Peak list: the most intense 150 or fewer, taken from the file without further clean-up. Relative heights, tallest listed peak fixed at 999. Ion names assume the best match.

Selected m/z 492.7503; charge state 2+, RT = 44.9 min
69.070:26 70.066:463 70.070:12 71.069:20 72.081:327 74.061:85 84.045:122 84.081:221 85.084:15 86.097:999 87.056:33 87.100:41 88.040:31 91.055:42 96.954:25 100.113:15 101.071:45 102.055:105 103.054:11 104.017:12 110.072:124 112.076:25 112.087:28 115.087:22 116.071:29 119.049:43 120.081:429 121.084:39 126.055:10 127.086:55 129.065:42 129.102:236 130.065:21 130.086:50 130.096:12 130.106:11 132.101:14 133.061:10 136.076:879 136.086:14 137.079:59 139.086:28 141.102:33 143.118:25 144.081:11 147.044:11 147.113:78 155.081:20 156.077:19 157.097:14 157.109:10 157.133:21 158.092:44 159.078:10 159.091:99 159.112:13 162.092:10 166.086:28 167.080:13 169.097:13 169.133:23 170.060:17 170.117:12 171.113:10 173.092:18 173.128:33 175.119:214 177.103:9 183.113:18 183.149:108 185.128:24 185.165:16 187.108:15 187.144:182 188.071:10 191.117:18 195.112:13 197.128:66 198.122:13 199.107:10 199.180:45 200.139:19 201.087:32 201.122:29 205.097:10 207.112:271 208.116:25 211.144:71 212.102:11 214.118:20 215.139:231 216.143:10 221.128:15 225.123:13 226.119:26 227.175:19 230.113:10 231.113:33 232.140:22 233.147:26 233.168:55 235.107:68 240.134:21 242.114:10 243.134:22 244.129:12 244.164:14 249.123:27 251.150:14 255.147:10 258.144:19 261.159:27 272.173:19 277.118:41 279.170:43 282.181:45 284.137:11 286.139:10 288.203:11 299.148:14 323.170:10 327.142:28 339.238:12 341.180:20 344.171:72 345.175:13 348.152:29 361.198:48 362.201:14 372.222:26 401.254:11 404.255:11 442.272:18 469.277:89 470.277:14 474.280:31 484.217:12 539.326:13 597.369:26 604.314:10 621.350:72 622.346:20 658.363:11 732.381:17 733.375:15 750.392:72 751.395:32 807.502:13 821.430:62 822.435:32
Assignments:
175.119 y1 +R
361.198 y2 +W
474.280 y3 +I
621.350 y4 +F
750.392 y5 +E
821.430 y6 +A
235.107 b2 +YA
157.109 y1-H2O
158.092 y1-NH3
344.171 y2-NH3
732.381 y5-H2O
207.112 a2
173.092 internal AE-CO
201.087 internal AE
249.123 internal EF-CO
261.159 internal FI
277.118 internal EF
348.152 internal AEF
84.045 imm. E-H2O
86.097 imm. L/I
102.055 imm. E
112.087 imm. R-NH3
120.081 imm. F
136.076 imm. Y
159.091 imm. W
87.100 imm. L/I M+1
121.084 imm. F M+1
137.079 imm. Y M+1
208.116 a2 M+1
345.175 y2-NH3 M+1
362.201 y2 M+1
751.395 y5 M+1
822.435 y6 M+1
First choice: YAEFIWR [90%]
Mods: none; Elemental formula: C49H65N11O11; Error: -0.5 ppm; Share of listed intensity explained: 48%; Bonds covered: 6 of 6; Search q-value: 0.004; Measured neutral mass: 983.486 Da; Termini: one end was not made by the enzyme; Order taken from the database: none

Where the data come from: The proteins were cleaved with trypsin. Method used for fragmentation: HCD.